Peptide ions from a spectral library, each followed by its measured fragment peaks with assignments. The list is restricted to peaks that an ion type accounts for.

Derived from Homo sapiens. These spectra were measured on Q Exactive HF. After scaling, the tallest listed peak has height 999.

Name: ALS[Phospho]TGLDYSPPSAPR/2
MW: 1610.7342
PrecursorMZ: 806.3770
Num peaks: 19
112.0871 83 immonium R-NH3
136.0759 187 immonium Y
157.1334 115 a2
175.1192 209 y1
185.1273 59 b2
254.1495 62 b3-H3PO4
272.1721 181 y2
355.1979 56 b4-H3PO4
412.2160 78 b5-H3PO4
525.3036 133 b6-H3PO4
527.2930 112 y5
624.3467 999 y6
640.3276 94 b7-H3PO4
711.3782 654 y7
874.4411 475 y8
989.4674 550 y9
1102.5463 109 y10
1159.5735 302 y11
1260.6150 58 y12
Confidence: strong, 95%